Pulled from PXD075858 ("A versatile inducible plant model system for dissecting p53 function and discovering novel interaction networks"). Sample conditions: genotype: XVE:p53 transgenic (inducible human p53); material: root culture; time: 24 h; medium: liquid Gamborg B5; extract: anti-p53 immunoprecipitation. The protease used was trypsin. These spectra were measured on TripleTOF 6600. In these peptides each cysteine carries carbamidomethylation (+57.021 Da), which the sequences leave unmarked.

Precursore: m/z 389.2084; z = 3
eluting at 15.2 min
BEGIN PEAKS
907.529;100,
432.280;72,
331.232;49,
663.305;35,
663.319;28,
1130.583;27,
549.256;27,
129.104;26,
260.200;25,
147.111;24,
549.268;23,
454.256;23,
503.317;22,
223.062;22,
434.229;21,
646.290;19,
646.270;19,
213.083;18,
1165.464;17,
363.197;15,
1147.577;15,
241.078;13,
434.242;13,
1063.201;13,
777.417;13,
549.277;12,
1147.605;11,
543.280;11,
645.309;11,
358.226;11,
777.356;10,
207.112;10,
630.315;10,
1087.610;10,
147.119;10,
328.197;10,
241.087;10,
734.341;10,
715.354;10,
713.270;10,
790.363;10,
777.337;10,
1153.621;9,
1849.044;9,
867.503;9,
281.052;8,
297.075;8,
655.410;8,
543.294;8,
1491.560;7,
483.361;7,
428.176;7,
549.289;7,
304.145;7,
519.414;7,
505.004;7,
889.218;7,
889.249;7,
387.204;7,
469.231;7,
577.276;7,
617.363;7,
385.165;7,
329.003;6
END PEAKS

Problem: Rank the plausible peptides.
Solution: KSFADNATALK
Estimated confidence: firm, 99%

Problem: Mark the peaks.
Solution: 147.111: y1, 260.200: y2, 331.232: y3, 363.197: b3, 432.280: y4, 434.242: b4, 503.317: y5, 549.268: b5, 617.363: y6, 645.309: b6-H2O, 646.290: b6-NH3, 663.305: b6, 715.354: y7-NH3, 734.341: b7

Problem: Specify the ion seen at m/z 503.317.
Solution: You are looking at y5 at m/z 503.317, which corresponds to the last 5 residues (ATALK), charge 1+.

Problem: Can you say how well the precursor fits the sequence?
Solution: With a calculated m/z of 389.2119, the error comes to -9.0 ppm.

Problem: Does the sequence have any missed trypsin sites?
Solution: n = 1; after K1.